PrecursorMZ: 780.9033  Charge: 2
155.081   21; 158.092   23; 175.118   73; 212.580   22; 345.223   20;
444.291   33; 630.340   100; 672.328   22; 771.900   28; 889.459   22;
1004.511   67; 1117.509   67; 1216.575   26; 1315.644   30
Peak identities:
175.118  y1+
345.223  y3+
444.291  y4+
630.340  y12++
672.328  b6+
1117.509  b11+
1216.575  b12+
1315.644  b13+
158.092  y1-NH3+
155.081  b2-H2O+
771.900  p-H2O++
Assignment: ATEVRDASTGEVVAR - 0.99
Modifications: none
Calculated mass: 1559.7903 Da
Mass error: +1.1 ppm
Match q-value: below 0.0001
Protein match: Phenylacetic acid degradation bifunctional protein PaaZ (paaZ, A0AAJ6AQF5)

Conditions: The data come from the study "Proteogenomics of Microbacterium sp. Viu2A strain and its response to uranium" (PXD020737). Source organism: Microbacterium sp. Shotgun proteomics of the bacterium Microbacterium sp. Viu2A exposed to 10 µM uranyl nitrate versus an unexposed control. Cells were sampled 30 min, 4 h and 24 h after exposure, and proteins were identified against a database derived from the strain's complete genome. Digestion: trypsin. Recorded on Q Exactive HF.